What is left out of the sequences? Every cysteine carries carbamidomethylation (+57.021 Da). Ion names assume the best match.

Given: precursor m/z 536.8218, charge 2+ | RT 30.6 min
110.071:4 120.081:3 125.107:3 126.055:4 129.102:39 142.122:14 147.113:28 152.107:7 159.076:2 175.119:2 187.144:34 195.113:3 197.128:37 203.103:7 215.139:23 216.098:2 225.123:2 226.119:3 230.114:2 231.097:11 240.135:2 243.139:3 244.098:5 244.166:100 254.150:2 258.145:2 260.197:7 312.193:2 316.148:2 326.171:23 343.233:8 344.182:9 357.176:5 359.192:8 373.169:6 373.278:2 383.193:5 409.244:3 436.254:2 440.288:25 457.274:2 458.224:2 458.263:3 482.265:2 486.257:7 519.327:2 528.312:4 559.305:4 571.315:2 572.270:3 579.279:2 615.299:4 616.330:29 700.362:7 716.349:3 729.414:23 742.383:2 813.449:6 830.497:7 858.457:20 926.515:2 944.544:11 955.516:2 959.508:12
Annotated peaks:
mz,ion
147.113,y1 +K
260.197,y2 +I
373.278,y3 +I
830.497,y7
944.544,y8 +N
457.274,b4
571.315,b5 +N
700.362,b6 +E
813.449,b7 +I
926.515,b8 +I
129.102,y1-H2O
226.119,b2-NH3
528.312,parent-NH3++
Likeliest peptide: KNTINEIIK
Est. probability: 0.90
Theoretical neutral mass: 1071.6288 Da
Mass error: +0.2 ppm
Share of listed intensity explained: 19%
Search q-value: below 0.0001
Neutral mass: 1071.629 Da
Order not shown by the fragments: T3-I4
Probably co-isolated: LTELGTVDPK (2+, m/z 536.80): b2 215.139, y2 244.166, b3 344.182, y3 359.192, y4 458.263, y5 559.305, y6 616.330, y7 729.414, y8 858.457, y9 959.508

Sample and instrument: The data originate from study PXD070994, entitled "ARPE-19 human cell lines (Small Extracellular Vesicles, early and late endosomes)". organism=Homo sapiens. The sample: strain: ARPE-19; material: late endosomes; genotype: wild type. The peptides come from proteins digested with trypsin. The mass spectrometer was Q Exactive HF.